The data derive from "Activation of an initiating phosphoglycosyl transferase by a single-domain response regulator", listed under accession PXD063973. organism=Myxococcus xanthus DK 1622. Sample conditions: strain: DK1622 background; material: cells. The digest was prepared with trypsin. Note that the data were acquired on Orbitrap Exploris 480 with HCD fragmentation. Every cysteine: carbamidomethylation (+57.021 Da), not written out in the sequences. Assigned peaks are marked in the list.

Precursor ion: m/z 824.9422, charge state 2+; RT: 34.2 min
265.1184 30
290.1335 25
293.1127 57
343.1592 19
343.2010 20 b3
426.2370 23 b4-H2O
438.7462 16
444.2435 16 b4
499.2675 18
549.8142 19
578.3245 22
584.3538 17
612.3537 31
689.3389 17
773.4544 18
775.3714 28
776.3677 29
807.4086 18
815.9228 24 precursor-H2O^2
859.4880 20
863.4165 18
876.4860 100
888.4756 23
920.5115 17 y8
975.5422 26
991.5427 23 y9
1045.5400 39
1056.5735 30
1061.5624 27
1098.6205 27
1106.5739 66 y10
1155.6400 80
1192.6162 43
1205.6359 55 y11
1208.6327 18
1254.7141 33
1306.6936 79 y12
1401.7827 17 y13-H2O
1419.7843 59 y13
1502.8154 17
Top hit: TQLTVDADEVALFVK (prob. 0.90)
PTMs: none
Share of listed intensity explained: 32%
Backbone bonds with an ion: 6 of 14
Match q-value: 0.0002
Protein match: Antifreeze protein (MXAN_5582, Q1D0V2)
Protein positions: 39-53
Residues the ladder does not order: T1-Q2, D8-K15